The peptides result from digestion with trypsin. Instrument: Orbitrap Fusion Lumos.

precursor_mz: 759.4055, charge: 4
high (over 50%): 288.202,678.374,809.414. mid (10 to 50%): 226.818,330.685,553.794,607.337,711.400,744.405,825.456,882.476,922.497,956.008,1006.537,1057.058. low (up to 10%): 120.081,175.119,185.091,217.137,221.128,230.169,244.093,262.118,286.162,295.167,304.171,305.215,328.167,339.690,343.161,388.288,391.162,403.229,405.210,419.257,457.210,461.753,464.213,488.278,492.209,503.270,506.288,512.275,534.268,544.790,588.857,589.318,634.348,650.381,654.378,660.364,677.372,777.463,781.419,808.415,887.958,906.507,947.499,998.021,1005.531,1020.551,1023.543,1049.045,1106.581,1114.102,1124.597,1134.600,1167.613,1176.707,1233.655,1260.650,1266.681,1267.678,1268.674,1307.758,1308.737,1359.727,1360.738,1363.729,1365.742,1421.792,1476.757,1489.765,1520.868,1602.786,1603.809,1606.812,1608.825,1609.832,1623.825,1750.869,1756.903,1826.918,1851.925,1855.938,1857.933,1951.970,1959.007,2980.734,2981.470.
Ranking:
1. (+304.21)-NSTAMLTTFNEVNMK(+304.21)PIMDLR: almost certain
Chemical formula: C119[13C]14H222N30[15N]4O39S3
Error: -0.6 ppm
Matched intensity: 71%
Bond coverage: 19 of 20
Peak assignments:
| m/z | ion |
|---|---|
| 175.12 | y(1) |
| 288.20 | y(2) |
| 403.23 | y(3) |
| 534.27 | y(4) |
| 744.41 | y(6) |
| 1176.71 | y(7) |
| 588.86 | y(7)^2+ |
| 1307.76 | y(8) |
| 654.38 | y(8)^2+ |
| 1421.79 | y(9) |
| 711.40 | y(9)^2+ |
| 1520.87 | y(10) |
| 825.46 | y(11)^2+ |
| 882.48 | y(12)^2+ |
| 956.01 | y(13)^2+ |
| 1006.54 | y(14)^2+ |
| 1057.06 | y(15)^2+ |
| 419.26 | b(1) |
| 506.29 | b(2) |
| 607.34 | b(3) |
| 678.37 | b(4) |
| 809.41 | b(5) |
| 922.50 | b(6) |
| 1023.54 | b(7) |
| 1124.60 | b(8) |
| 947.50 | y(13)-17^2+ |
| 998.02 | y(14)-17^2+ |
| 488.28 | b(2)-18 |
| 660.36 | b(4)-18 |
| 1005.53 | b(7)-18 |
| 1106.58 | b(8)-18 |
| 650.38 | a(4) |
| 781.42 | a(5) |
| 244.09 | int. NE |
| 262.12 | int. FN |
| 343.16 | int. NEV |
| 391.16 | int. FNE |
| 457.21 | int. PIMD |
| 464.21 | int. TTFN |
| 492.21 | int. TFNE |
| 777.46 | int. VNMK(+304.21) |
| 120.08 | imm. F |
| 305.22 | whole tag |